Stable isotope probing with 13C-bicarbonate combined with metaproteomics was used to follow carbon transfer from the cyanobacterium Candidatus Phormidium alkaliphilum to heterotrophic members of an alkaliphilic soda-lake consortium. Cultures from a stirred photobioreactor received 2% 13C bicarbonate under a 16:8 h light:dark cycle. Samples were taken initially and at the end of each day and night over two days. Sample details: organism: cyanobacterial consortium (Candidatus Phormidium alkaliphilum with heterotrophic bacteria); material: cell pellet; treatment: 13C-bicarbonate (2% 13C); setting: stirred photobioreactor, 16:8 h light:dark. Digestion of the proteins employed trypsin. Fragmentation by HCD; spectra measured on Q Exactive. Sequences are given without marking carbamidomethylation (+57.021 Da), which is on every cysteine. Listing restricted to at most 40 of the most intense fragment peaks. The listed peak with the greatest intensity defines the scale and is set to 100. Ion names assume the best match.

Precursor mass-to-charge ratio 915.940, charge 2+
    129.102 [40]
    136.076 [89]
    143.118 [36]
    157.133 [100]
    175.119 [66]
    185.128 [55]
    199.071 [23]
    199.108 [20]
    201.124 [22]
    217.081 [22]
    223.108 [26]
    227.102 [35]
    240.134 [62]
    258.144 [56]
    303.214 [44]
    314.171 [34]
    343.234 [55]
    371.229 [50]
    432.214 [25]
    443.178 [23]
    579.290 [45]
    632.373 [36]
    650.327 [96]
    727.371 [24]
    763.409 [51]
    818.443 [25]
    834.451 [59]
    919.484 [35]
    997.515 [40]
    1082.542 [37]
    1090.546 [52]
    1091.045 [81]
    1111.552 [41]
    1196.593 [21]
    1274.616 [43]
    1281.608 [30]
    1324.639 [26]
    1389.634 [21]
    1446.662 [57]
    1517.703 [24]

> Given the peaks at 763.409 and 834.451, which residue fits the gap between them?
The gap is 71.042, which matches alanine (A), residue mass 71.037.

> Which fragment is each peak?
y1 +R: 175.119
y4 +FQE: 579.290
y5 +A: 650.327
y6 +I: 763.409
y7 +A: 834.451
y8 +Y: 997.515
y9 +N: 1111.552
y10 +Y: 1274.616
y11 +D: 1389.634
y12 +G: 1446.662
y13 +A: 1517.703
b2 +AI: 185.128
b3 +E: 314.171
a2: 157.133
immonium Y: 136.076

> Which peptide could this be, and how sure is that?
AIEAGDYNYAIAFQER, 0.99